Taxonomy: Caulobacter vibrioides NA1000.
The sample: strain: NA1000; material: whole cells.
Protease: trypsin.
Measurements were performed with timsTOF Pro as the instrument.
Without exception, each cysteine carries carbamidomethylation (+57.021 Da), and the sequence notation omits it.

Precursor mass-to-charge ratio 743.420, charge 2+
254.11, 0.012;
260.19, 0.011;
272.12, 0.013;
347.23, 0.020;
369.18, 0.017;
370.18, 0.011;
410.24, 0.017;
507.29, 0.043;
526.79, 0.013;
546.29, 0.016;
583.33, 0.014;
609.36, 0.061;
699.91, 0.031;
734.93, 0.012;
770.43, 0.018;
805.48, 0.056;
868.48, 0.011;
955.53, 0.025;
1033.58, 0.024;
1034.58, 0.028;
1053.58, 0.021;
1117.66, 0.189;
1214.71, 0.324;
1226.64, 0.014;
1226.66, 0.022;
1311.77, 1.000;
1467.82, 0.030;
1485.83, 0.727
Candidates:
1) SSPPPSKPVYVSIK (99%)
Matched intensity: 92%; Bond coverage: 8 of 13; Species: Caulobacter vibrioides; Measured neutral mass: 1484.825 Da; Order not fixed by the main ion series: P5-K7, P8-V9, Y10-V11, I13-K14
Annotation: y12 1311.77, parent 1485.83, y11 1214.71, y10 1117.66, y5 609.36, y7 805.48, internal-PPPSK 507.29, y13 2+ 699.91, y3 347.23, internal-PPSK 410.24, b4 369.18, internal-PVYVS 546.29, b12 1226.64, b3 272.12, b3-H2O 254.11, y2 260.19